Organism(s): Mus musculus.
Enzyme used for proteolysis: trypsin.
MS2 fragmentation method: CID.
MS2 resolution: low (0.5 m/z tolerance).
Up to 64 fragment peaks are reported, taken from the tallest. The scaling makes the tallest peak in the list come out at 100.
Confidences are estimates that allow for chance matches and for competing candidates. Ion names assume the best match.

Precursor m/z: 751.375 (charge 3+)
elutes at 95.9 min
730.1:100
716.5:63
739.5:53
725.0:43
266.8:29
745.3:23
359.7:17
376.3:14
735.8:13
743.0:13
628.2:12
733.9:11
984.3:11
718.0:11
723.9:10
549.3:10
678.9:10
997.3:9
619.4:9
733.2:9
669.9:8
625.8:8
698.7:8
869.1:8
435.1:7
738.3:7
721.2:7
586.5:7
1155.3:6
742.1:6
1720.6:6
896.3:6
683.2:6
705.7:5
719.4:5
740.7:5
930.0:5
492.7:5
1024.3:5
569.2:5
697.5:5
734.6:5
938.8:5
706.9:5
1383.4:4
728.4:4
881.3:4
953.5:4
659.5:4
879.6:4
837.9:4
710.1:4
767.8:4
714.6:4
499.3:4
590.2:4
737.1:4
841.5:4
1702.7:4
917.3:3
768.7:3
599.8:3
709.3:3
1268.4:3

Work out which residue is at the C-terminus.
K (lysine).

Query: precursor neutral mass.
It is 2251.103 Da, since (m/z − 1.00728) × 3 gives that value.

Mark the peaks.
m/z 376.3: y1
m/z 266.8: y2^2
m/z 359.7: y3^2
m/z 869.1: y4
m/z 435.1: y4^2
m/z 984.3: y5
m/z 492.7: y5^2
m/z 549.3: y6^2
m/z 599.8: y7^2
m/z 628.2: y8^2
m/z 678.9: y9^2
m/z 733.2: b5
m/z 896.3: b6
m/z 997.3: b7
m/z 499.3: b7^2
m/z 1155.3: b9
m/z 1268.4: b10
m/z 1383.4: b11
m/z 767.8: b12^2
m/z 1720.6: b13
m/z 619.4: y8-H2O^2
m/z 669.9: y9-H2O^2
m/z 881.3: y12-H2O^2
m/z 625.8: b10-H2O^2
m/z 683.2: b11-H2O^2
m/z 1702.7: b13-H2O
m/z 930.0: b14-H2O^2
m/z 745.3: prec-H2O^3

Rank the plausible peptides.
[TMT6plex]-GADIM[Oxidation]YTGTLDC[Trioxidation]WRK[TMT6plex]
Probability correct: 90%

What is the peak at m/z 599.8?
The peak at m/z 599.8 is the ion y7^2, which here means the last 7 residues (TLDCWRK), charge 2+.

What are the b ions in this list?
b5, b6, b7, b9, b10, b11, b12 and b13.